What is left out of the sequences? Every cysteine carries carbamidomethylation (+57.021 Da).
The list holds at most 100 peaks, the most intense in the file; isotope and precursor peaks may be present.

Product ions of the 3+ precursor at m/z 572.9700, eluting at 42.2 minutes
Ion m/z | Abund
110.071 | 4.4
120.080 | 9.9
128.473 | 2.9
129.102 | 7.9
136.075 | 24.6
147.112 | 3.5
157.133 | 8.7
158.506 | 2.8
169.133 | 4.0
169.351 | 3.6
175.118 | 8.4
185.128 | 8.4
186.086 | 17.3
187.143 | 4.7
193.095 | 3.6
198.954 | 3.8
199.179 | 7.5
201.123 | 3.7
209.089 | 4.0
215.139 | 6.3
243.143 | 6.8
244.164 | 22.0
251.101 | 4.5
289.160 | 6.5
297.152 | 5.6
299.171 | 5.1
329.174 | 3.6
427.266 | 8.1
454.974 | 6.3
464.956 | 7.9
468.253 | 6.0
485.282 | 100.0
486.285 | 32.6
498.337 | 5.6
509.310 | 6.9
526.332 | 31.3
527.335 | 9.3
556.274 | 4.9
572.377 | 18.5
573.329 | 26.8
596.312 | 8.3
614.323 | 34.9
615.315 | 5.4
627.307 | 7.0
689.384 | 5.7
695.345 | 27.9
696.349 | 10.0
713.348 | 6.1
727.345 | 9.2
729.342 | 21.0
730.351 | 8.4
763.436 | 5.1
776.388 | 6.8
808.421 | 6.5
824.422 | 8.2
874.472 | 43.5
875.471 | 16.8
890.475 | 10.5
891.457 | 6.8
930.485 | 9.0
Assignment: (ac)-KQQMREFLEQLPK
Probability correct: 0.40
Peaks accounted for:
mz,ion
120.080,imm F
129.102,y1-H2O
147.112,y1
244.164,y2
299.171,b2

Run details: The sample was taken from Homo sapiens. The digesting enzyme was trypsin. Frag. method: HCD.